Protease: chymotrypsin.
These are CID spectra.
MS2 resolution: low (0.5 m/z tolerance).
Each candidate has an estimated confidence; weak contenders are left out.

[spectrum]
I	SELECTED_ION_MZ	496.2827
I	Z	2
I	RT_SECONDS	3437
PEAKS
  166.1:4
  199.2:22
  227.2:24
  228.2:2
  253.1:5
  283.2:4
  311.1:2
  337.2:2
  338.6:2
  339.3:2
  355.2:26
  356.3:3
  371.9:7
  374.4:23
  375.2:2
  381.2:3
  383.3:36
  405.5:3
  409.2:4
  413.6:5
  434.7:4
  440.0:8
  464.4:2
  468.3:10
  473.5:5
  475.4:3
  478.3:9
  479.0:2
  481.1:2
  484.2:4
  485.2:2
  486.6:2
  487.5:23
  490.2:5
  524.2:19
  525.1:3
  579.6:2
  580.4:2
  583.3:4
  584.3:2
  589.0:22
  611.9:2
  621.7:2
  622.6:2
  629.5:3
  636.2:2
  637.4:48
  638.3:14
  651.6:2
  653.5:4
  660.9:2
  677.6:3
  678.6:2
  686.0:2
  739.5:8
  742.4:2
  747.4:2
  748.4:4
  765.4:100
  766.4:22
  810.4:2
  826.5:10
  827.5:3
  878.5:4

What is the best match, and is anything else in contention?
IIQIDRSF
Conf.: 99%

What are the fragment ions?
* 166.1 = y1
* 253.1 = y2
* 409.2 = y3
* 524.2 = y4
* 637.4 = y5
* 765.4 = y6
* 383.3 = y6^2+
* 878.5 = y7
* 227.2 = b2
* 355.2 = b3
* 468.3 = b4
* 583.3 = b5
* 739.5 = b6
* 826.5 = b7
* 747.4 = y6-H2O
* 748.4 = y6-NH3
* 374.4 = y6-H2O^2+
* 337.2 = b3-H2O
* 199.2 = a2
* 487.5 = p-H2O^2+
* 356.3 = b3 M+1
* 525.1 = y4 M+1
* 584.3 = b5 M+1
* 638.3 = y5 M+1
* 766.4 = y6 M+1
* 827.5 = b7 M+1

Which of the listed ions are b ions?
b2, b3, b4, b5, b6 and b7.

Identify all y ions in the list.
y1, y2, y3, y4, y5, y6 and y7.

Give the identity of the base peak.
The ion at m/z 765.4 is y6, corresponding to the last 6 residues (QIDRSF), charge 1+.